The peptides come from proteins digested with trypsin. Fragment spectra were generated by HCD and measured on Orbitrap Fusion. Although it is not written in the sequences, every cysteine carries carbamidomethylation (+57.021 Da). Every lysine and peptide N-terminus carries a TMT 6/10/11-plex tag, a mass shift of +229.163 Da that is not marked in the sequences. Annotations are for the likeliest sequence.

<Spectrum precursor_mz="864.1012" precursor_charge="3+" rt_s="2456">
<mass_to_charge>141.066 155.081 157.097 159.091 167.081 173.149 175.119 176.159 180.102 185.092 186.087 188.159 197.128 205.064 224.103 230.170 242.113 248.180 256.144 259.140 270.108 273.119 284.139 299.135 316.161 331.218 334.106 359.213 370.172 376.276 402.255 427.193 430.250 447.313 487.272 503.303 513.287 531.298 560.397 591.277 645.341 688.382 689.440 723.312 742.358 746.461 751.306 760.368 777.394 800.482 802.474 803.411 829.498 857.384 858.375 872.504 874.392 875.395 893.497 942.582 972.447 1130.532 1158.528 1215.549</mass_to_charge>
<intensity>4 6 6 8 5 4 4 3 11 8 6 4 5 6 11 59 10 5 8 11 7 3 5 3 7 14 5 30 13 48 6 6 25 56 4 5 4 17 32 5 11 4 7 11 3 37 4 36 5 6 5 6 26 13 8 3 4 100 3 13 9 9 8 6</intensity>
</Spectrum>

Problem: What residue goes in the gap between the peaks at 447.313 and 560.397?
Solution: The interval measures 113.084 and matches leucine or isoleucine (L/I), residue mass 113.084.

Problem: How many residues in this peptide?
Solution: Length: 20 residues.

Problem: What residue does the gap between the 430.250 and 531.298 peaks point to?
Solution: The residue mass of threonine (T) is 101.048, which matches the gap of 101.048.

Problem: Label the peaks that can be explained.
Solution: 376.276 [y1+], 447.313 [y2+], 560.397 [y3+], 689.440 [y4+], 746.461 [y5+], 893.497 [y6+], 688.382 [y11++], 359.213 [b1+], 430.250 [b2+], 531.298 [b3+], 645.341 [b4+], 760.368 [b5+], 875.395 [b6+], 972.447 [b7+], 1158.528 [b8+], 1215.549 [b9+], 829.498 [y6-CH4SO+], 942.582 [y7-CH4SO+], 513.287 [b3-H2O+], 742.358 [b5-H2O+], 857.384 [b6-H2O+], 858.375 [b6-NH3+], 331.218 [a1+], 402.255 [a2+], 503.303 [a3+], 1130.532 [a8+], 155.081 [internal GP], 157.097 [internal PS-CO], 167.081 [internal PS-H2O], 185.092 [internal PS], 186.087 [internal GQ], 205.064 [internal M(+15.99)G], 224.103 [internal GPS-H2O], 242.113 [internal GPS], 256.144 [internal PW-CO], 273.119 [internal SGQ], 284.139 [internal PW], 299.135 [internal GPSG], 334.106 [internal M(+15.99)GE], 370.172 [internal PSGQ], 159.091 [Imm-W], 230.170 [intact tag]

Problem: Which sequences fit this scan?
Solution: EATNDDPWGPSGQLM(+15.99)GEIAK
Est. probability: 99%

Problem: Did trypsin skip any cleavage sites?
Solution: There are none.

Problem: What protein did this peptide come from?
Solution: Clathrin interactor 1 (Clint1, A0A0G2JW94), residues 30 to 49 (not unique: other genes encoding it, 1).

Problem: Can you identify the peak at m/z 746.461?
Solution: Peak m/z 746.461 -> y5+: the last 5 residues (GEIAK), charge 1+.